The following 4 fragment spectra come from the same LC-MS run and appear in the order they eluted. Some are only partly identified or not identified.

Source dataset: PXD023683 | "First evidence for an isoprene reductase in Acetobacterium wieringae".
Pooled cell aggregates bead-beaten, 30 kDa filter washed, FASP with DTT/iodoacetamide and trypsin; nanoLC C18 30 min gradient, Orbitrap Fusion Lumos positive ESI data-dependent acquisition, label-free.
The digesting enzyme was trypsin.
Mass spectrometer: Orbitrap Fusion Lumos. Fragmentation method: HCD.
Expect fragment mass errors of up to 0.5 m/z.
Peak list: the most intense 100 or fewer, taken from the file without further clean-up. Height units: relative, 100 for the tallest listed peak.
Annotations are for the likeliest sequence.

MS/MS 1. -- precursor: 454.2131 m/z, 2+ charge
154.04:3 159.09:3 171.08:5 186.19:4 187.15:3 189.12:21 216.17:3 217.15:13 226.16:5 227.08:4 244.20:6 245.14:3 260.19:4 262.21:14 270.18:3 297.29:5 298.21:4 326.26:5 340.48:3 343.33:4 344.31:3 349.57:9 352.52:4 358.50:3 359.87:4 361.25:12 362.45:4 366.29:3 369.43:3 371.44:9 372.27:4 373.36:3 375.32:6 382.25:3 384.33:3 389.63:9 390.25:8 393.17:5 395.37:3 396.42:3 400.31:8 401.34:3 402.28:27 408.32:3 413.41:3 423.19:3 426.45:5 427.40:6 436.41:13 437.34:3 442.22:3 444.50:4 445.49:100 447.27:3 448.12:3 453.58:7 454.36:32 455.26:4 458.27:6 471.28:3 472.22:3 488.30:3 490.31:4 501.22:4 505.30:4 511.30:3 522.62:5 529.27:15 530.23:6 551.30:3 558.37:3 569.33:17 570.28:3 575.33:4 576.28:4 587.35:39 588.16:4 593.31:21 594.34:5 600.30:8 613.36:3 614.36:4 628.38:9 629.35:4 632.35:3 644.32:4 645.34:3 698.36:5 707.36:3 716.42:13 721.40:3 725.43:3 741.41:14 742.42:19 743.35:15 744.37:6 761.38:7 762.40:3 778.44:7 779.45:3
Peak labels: nothing assigned
Call: no confident match

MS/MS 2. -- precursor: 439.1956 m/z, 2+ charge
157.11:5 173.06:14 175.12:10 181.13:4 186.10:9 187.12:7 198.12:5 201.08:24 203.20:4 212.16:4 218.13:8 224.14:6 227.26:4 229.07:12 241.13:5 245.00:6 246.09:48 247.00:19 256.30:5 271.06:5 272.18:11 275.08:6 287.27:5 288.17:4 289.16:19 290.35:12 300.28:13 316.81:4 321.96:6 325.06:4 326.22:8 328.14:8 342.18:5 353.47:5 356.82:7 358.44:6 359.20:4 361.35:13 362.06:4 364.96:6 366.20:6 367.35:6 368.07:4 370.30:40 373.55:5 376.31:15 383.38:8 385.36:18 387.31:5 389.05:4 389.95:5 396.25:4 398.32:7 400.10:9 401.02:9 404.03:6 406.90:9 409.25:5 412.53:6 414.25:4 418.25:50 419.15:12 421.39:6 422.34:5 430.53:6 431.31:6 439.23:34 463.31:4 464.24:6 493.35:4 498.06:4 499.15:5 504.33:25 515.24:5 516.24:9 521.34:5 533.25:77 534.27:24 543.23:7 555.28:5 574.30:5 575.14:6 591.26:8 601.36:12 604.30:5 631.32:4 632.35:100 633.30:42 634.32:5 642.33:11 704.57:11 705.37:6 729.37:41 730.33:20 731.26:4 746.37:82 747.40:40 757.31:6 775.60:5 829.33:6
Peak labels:
175.12	y1 +R
289.16	y2 +N
418.25	y3 +E
533.25	y4 +D
632.35	y5 +V
746.37	y6 +N
246.09	b2 +MN
157.11	y1-H2O
272.18	y2-NH3
515.24	y4-H2O
516.24	y4-NH3
729.37	y6-NH3
229.07	b2-NH3
328.14	b3-NH3
218.13	a2
419.15	y3 isotope
534.27	y4 isotope
633.30	y5 isotope
730.33	y6-NH3 isotope
747.40	y6 isotope
Call: MNVDENR (confidence 95%)
PTMs: none; Backbone bonds with an ion: 6 of 6; Order taken from the database: none

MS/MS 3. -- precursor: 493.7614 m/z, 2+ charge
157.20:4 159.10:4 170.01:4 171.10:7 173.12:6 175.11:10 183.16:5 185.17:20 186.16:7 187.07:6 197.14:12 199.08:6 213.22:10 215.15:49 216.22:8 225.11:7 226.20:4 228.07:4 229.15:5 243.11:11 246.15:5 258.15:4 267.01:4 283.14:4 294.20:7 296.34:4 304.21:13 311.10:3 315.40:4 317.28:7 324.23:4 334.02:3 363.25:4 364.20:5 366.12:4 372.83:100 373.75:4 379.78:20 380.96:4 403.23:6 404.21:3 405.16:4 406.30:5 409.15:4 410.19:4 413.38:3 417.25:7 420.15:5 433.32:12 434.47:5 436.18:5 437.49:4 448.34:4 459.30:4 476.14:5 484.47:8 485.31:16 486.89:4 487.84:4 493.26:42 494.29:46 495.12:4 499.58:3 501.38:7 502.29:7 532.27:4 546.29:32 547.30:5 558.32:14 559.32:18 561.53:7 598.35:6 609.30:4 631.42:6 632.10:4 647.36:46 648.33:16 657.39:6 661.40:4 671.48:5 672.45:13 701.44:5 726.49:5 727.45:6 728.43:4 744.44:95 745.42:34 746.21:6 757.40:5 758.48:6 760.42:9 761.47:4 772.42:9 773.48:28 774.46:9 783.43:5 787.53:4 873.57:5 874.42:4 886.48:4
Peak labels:
175.11	y1 +R
304.21	y2 +E
433.32	y3 +E
546.29	y4 +L
647.36	y5 +T
744.44	y6 +P
372.83	y6^2+
243.11	b2 +EI
225.11	b2-H2O
215.15	a2
547.30	y4 isotope
648.33	y5 isotope
745.42	y6 isotope
Call: EIPTLEER (confidence 85%)
PTMs: none; Backbone bonds with an ion: 6 of 7; Order taken from the database: E1-I2

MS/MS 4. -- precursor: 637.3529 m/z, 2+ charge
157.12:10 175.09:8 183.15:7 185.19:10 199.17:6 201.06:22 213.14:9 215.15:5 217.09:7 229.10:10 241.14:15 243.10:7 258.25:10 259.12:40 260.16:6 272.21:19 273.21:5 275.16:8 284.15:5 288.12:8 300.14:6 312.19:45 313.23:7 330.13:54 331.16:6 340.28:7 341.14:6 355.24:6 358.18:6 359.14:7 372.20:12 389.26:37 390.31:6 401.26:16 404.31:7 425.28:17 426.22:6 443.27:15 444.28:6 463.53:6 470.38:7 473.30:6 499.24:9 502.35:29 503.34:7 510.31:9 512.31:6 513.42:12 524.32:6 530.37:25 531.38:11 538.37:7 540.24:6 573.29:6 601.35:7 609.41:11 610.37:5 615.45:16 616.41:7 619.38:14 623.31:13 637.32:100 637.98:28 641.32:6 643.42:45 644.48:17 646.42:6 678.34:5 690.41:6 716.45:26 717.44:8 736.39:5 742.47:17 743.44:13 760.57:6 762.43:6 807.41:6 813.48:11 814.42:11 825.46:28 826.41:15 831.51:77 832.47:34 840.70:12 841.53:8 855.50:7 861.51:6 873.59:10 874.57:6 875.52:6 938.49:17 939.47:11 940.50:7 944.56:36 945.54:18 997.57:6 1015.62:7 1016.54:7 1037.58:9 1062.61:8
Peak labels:
175.09	y1 +R
288.12	y2 +L
444.28	y3 +R
531.38	y4 +S
716.45	y6 +GK
831.51	y7 +D
944.56	y8 +L
183.15	b2 +(pyro)-QA
330.13	b3 +F
443.27	b4 +L
157.12	y1-H2O
312.19	b3-H2O
425.28	b4-H2O
540.24	b5-H2O
813.48	y7-H2O or b8-NH3
717.44	y6 isotope
832.47	y7 isotope
945.54	y8 isotope
Call: (pyro)-QAFLDGKSRLR (confidence 90%)
PTMs: cyclisation to pyroglutamate on the N-terminus; Backbone bonds with an ion: 8 of 10; Order taken from the database: Q1-A2, G6-K7